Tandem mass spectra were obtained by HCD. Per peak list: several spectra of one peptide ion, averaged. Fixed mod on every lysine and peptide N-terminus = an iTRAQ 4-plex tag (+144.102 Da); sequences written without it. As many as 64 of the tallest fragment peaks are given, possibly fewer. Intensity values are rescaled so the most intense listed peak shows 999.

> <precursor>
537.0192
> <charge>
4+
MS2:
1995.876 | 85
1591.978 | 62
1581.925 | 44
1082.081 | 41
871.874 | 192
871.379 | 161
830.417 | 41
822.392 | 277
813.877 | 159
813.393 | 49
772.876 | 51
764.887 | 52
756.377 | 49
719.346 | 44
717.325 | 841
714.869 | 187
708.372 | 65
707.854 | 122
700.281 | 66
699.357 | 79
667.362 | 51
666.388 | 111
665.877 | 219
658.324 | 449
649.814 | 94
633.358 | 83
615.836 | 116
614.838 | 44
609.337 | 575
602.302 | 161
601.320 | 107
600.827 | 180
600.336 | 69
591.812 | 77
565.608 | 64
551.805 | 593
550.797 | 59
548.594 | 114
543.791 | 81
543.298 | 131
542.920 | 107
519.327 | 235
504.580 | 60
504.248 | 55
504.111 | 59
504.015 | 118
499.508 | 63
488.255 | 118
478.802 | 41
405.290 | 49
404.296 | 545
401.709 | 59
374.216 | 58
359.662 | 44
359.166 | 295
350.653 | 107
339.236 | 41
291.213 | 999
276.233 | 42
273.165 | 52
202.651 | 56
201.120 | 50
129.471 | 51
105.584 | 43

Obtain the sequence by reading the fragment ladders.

Precursor at m/z 537.0192 and 4+, hence neutral mass 2144.048 Da.

Reading from the C-terminal end, the y series starts at water plus a proton (19.018):
y1 291.213: +272.195 = K(+144.10)
y2 404.296: +113.083 = L/I
y3 519.327: +115.031 = D
y4 633.358: +114.031 = N
Gap from the last y ion to MH+: 1511.70 = a gap, not read here

b ladder as read from the N-terminus, with a proton (1.007) as the base:
b1 273.165: +272.158 = Q with the terminal +144.10
b2 374.216: +101.051 = T
b3 488.255: +114.039 = N
b4 602.302: +114.047 = N
b5 717.325: +115.023 = D
b6 830.417: +113.092 = L/I

Between the cleavages of b 830.417 and y 633.358, by the precursor mass: 682.29 = a gap, not read here

These singly charged ions give only part of the sequence: QTNNDL<gap 682.29>NDLK. L = Leu or Ile.

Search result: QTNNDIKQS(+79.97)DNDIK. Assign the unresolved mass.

682.29: K(+144.10)QS(+79.97)D, 682.281 by calculation
Its calculated mass is 2144.048 Da, and the precursor gives 2144.048.

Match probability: 99%
Fragment assignments: 202.65 y2(2+), 273.17 b1, 291.21 y1, 374.22 b2, 404.30 y2, 488.26 b3, 519.33 y3, 543.30 b7-NH3(2+), 543.79 b7-NH3(2+) 13C, 551.81 b7(2+), 602.30 b4, 609.34 y8-H3PO4(2+), 615.84 b8(2+), 633.36 y4, 649.81 y8-NH3(2+), 658.32 y8(2+), 665.88 y9-H3PO4(2+), 666.39 y9-H3PO4(2+) 13C, 707.85 b10-H3PO4(2+), 714.87 y9(2+), 717.33 b5, 764.89 b11-H3PO4(2+), 813.39 b6-NH3, 813.88 b11(2+), 822.39 b12-H3PO4(2+), 830.42 b6, 871.38 b12(2+), 871.87 b12(2+) 13C